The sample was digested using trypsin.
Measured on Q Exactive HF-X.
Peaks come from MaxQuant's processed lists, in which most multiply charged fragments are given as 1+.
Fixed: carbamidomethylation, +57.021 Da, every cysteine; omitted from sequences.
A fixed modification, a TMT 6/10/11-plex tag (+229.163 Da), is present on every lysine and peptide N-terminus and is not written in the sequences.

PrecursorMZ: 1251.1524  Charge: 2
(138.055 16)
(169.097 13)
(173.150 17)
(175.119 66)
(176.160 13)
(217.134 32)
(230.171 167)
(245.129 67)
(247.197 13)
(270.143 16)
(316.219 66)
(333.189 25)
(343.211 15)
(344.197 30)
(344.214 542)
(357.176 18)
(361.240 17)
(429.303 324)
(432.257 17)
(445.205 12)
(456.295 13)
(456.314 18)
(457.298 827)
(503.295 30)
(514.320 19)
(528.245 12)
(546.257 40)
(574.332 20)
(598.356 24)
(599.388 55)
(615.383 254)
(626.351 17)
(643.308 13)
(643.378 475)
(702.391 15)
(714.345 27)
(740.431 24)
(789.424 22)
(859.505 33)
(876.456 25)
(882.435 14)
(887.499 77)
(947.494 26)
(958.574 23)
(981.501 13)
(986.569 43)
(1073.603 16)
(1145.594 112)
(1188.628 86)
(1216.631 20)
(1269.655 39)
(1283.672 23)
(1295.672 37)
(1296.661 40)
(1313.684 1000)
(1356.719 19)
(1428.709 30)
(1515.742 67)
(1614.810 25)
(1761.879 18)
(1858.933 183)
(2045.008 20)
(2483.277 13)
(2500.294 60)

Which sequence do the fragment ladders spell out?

For precursor m/z 1251.1524 and charge 2+: neutral mass 2500.290 Da.

Stepping through the y ions from the C-terminus, beginning from water plus a proton (19.018):
y1 175.119: +156.101 = R
y3 333.189: +158.070 = possibly A + S, or G + T
y4 432.257: +99.068 = V
y5 503.295: +71.038 = A
y6 574.332: +71.037 = A
y7 702.391: +128.059 = Q
y8 789.424: +87.033 = S
y9 876.456: +87.032 = S
y10 947.494: +71.038 = A
y12 1145.594: +198.100 = possibly P + T
y13 1216.631: +71.037 = A
y14 1313.684: +97.053 = P
y15 1428.709: +115.025 = D
y16 1515.742: +87.033 = S
y17 1614.810: +99.068 = V
y18 1761.879: +147.069 = F
y19 1858.933: +97.054 = P
y20 2045.008: +186.075 = W
Taking the last y ion from MH+ leaves 456.29 = possibly A + R, or L/I + N, or Q + V, after taking off the terminal +229.16

b series, read from the N-terminus, beginning at a proton (1.007):
b1 344.214: +343.207 = N with the terminal +229.16
b2 457.298: +113.084 = L/I
b3 643.378: +186.080 = W
b4 740.431: +97.053 = P
b5 887.499: +147.068 = F
b6 986.569: +99.070 = V
b7 1073.603: +87.034 = S
b8 1188.628: +115.025 = D
b10 1356.719: +168.091 = possibly A + P

Together the steps give NLWPFVSDPA{198.100}ASSQAAV{158.070}R, with each open stretch written as its mass. L is written for L/I.

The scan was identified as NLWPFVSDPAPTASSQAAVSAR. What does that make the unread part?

198.100 Da is PT, whose residues add up to 198.100.
158.070 Da is SA, whose residues add up to 158.069.
Peptide mass: 2500.291 Da (calculated).

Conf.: 0.99
What each peak is:
m/z 169.097: int(PA)
m/z 175.119: y1
m/z 217.134: int(PF-CO)
m/z 230.171: whole tag
m/z 245.129: int(PF)
m/z 270.143: int(APT)
m/z 316.219: a1
m/z 333.189: y3
m/z 344.197: int(PFV)
m/z 344.214: b1
m/z 357.176: int(PTAS)
m/z 429.303: a2
m/z 432.257: y4
m/z 457.298: b2
m/z 503.295: y5
m/z 546.257: int(PFVSD)
m/z 574.332: y6
m/z 615.383: a3
m/z 626.351: b3-NH3
m/z 643.308: int(PFVSDP)
m/z 643.378: b3
m/z 702.391: y7
m/z 740.431: b4
m/z 789.424: y8
m/z 859.505: a5
m/z 876.456: y9
m/z 887.499: b5
m/z 947.494: y10
m/z 958.574: a6
m/z 986.569: b6
m/z 1073.603: b7
m/z 1145.594: y12
m/z 1188.628: b8
m/z 1216.631: y13
m/z 1295.672: y14-H2O
m/z 1296.661: y14-NH3
m/z 1313.684: y14
m/z 1356.719: b10
m/z 1428.709: y15
m/z 1515.742: y16
m/z 1614.810: y17
m/z 1761.879: y18
m/z 1858.933: y19
m/z 2045.008: y20